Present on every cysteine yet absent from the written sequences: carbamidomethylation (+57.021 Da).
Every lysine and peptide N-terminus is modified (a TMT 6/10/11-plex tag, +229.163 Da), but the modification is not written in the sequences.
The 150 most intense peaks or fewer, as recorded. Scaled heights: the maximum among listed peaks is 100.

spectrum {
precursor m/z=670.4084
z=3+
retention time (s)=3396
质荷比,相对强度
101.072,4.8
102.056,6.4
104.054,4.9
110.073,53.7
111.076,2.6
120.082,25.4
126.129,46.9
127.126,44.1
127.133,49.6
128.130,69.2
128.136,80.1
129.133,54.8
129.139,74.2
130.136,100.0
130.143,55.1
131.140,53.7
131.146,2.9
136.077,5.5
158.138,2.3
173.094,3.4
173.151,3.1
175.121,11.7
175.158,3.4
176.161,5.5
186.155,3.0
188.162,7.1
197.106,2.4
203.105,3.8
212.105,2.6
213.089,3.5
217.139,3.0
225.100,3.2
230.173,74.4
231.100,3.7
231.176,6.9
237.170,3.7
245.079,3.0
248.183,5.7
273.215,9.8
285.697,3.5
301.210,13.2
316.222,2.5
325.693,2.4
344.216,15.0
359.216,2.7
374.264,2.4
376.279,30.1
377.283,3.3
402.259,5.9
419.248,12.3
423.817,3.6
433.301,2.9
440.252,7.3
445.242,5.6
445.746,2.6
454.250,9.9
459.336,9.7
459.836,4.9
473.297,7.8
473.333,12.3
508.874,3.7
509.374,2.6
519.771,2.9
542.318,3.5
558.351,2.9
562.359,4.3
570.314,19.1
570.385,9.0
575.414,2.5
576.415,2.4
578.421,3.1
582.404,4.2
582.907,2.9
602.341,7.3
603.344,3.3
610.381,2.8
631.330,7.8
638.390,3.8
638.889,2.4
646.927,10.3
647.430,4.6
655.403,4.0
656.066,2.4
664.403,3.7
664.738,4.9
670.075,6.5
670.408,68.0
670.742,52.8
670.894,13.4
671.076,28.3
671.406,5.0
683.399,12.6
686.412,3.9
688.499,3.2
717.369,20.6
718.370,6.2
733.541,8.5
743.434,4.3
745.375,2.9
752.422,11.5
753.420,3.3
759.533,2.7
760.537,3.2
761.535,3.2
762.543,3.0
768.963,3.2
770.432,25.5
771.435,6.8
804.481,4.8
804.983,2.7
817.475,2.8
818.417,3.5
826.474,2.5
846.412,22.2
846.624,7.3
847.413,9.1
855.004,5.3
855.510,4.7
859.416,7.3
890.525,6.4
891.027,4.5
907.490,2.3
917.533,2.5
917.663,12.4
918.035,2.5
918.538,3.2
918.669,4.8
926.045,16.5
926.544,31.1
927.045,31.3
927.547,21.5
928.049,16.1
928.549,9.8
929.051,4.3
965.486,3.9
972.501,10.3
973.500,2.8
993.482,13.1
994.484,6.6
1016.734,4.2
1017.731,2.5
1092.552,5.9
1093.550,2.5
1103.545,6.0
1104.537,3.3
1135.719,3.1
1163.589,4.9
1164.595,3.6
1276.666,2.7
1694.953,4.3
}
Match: ATAEN[Deamidated]EFVALKK, very high
Mods: deamidation on N5
Chemical formula: C83[13C]12H156N17[15N]3O26
Calculated mass: 2008.1813 Da
Precursor error: +11.0 ppm
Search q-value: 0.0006
Order taken from the database: none
Explained peaks: 376.279 [y1], 733.541 [y2], 846.624 [y3], 423.817 [y3 2+], 917.663 [y4], 459.336 [y4 2+], 1016.734 [y5], 508.874 [y5 2+], 582.404 [y6 2+], 646.927 [y7 2+], 768.963 [y9 2+], 804.481 [y10 2+], 855.004 [y11 2+], 301.210 [b1], 402.259 [b2], 473.297 [b3], 602.341 [b4], 717.369 [b5], 846.412 [b6], 993.482 [b7], 1092.552 [b8], 1163.589 [b9], 1276.666 [b10], 817.475 [b11 2+], 273.215 [a1], 374.264 [a2], 818.417 [a6], 965.486 [a7], 664.403 [parent-H2O 3+], 664.738 [parent-NH3 3+], 670.408 [parent 3+], 102.056 [imm E], 120.082 [imm F], 230.173 [whole tag], 126.129 [tag reporter], 127.126 [tag reporter], 127.133 [tag reporter], 128.130 [tag reporter], 128.136 [tag reporter], 129.133 [tag reporter], 129.139 [tag reporter], 130.136 [tag reporter], 130.143 [tag reporter], 131.140 [tag reporter], 131.146 [tag reporter], 231.176 [whole tag 13C], 377.283 [y1 13C], 459.836 [y4 2+ 13C], 509.374 [y5 2+ 13C], 582.907 [y6 2+ 13C], 603.344 [b4 13C], 647.430 [y7 2+ 13C], 670.742 [parent 3+ 13C], 671.076 [parent 3+ 13C2], 671.406 [parent 3+ 13C3], 718.370 [b5 13C], 804.983 [y10 2+ 13C], 847.413 [b6 13C], 855.510 [y11 2+ 13C], 918.669 [y4 13C], 994.484 [b7 13C], 1017.731 [y5 13C], 1093.550 [b8 13C], 1164.595 [b9 13C]

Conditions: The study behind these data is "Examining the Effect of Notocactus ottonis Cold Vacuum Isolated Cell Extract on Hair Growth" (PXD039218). Digestion of the proteins employed trypsin. Mass spectrometer: Q Exactive. Fragmentation method: HCD.